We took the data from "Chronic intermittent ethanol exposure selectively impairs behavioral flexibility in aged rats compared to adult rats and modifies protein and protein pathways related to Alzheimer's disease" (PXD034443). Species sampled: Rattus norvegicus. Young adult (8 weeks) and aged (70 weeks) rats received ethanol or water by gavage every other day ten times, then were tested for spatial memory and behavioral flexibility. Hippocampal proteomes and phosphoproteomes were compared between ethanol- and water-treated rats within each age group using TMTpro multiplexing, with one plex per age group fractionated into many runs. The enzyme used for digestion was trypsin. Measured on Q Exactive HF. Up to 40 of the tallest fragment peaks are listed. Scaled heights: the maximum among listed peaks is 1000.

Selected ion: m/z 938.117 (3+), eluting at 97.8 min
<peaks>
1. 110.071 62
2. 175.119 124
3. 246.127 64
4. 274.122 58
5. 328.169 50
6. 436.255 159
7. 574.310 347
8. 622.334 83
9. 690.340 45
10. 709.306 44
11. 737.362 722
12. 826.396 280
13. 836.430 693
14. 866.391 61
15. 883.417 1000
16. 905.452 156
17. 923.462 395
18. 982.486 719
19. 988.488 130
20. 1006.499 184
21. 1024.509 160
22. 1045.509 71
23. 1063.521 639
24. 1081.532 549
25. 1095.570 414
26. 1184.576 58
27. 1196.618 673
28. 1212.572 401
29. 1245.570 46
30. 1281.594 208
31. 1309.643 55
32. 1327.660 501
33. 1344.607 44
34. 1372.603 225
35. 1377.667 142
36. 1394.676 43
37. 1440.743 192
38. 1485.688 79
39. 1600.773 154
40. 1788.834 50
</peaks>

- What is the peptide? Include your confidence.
  1. (tmtpro)-MWDVSTGMC(cam)LMTLVGHDNWVR, probability 0.99

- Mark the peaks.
  175.119,y1
574.310,y4
826.396,y6
883.417,y7
982.486,y8
1095.570,y9
1196.618,y10
1327.660,y11
1440.743,y12
1600.773,y13
1788.834,y15
436.255,b1
622.334,b2
737.362,b3
836.430,b4
923.462,b5
1024.509,b6
1081.532,b7
1212.572,b8
1372.603,b9
1485.688,b10
866.391,y7-17
1309.643,y11-18
905.452,b5-18
1006.499,b6-18
1063.521,b7-18
1184.576,a8
1344.607,a9
246.127,C(cam)L-28 internal
274.122,C(cam)L internal
110.071,H immonium